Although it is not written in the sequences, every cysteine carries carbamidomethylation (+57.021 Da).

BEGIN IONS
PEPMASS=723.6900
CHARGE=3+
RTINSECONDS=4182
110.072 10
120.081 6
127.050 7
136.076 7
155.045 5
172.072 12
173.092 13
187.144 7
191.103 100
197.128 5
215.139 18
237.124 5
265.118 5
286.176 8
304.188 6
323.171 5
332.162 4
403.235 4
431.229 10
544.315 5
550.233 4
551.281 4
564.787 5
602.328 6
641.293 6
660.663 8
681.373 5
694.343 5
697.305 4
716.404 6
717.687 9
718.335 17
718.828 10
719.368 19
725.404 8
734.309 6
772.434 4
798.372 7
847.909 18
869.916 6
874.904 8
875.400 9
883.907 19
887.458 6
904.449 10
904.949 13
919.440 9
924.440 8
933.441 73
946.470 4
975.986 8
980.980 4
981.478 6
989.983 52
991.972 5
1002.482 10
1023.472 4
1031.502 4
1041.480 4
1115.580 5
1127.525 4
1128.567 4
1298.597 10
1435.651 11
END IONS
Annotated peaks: 191.103 (y2), 304.188 (y3), 172.072 (b2), 550.233 (b6), 697.305 (b7), 1298.597 (b13), 1435.651 (b14), 718.335 (b14(2+)), 883.907 (b17(2+)), 933.441 (b18(2+)), 989.983 (b19(2+)), 173.092 (y2-18), 286.176 (y3-18), 716.404 (y7-18), 155.045 (b2-17), 641.293 (b13-17(2+)), 874.904 (b17-18(2+)), 875.400 (b17-17(2+)), 924.440 (b18-18(2+)), 980.980 (b19-18(2+)), 981.478 (b19-17(2+)), 1031.502 (b20-18(2+)), 717.687 (parent-18(3+)), 187.144 (TL-28 internal), 197.128 (TL-18 internal), 215.139 (TL internal), 332.162 (PSF internal), 431.229 (PSFV internal), 544.315 (PSFVL internal), 110.072 (imm H), 120.081 (imm F)
Likeliest peptide: GNPGSHFCGGTLIHPSFVLTA - 90%
PTMs: only the fixed ones; Molecular formula: C97H145N27O28S; Monoisotopic mass: 2168.0473 Da; Matched intensity: 67%; Backbone bonds with an ion: 8 of 20; Observed mass: 2168.048 Da; Order taken from the database: G1-N2, P3-H6, C8-I13, P15-F17, T20-A21

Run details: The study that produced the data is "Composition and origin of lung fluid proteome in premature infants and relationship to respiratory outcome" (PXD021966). This sample is of Homo sapiens origin. Global proteomics of tracheal aspirate and plasma from intubated extremely premature infants with lung injury, to find the composition and origin of lung fluid proteins and candidate biomarkers of later respiratory outcome. This deposit contains tracheal aspirate and plasma runs from different infants. Conditions of this sample: material: tracheal aspirate; clinical group: intubated premature infant with lung injury. The proteins had been digested by trypsin. Fragmentation: HCD; instrument: Q Exactive.